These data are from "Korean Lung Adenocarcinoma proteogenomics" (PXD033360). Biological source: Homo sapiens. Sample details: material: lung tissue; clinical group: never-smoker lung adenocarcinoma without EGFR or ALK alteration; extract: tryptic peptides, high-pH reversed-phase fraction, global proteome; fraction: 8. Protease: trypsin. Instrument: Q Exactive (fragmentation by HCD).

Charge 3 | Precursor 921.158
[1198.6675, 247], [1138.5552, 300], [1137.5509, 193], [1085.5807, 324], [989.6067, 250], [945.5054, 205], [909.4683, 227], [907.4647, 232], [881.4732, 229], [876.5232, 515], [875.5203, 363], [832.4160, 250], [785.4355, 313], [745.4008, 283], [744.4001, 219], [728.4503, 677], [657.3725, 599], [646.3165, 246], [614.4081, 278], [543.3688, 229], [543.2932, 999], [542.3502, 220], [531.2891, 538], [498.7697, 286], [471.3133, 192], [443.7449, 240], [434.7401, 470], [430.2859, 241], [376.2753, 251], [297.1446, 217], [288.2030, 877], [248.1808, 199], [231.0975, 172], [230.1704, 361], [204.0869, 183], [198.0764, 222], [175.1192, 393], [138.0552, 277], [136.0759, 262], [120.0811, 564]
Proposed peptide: [TMT6plex]-GLAADQTQALYVGDAILSVN[Deamidated]GADLR
Reliability: confident
Calculated monoisotopic mass: 2760.4497 Da
Share of listed intensity explained: 38%
Protein match: Beta-1-syntrophin (SNTB1, Q13884)
Order not fixed by the main ion series: G1-A3, T7-A9, Y11-I16, S18-V19, G21-D23
Assignments:
m/z 288.2030: y2
m/z 657.3725: b5
m/z 531.2891: y5
m/z 175.1192: y1
m/z 230.1704: cleaved tag
m/z 1085.5807: b9
m/z 785.4355: b6
m/z 136.0759: immonium Y
m/z 832.4160: y8
m/z 1198.6675: b10
m/z 646.3165: y6
m/z 542.3502: b4
m/z 945.5054: y9
m/z 471.3133: b3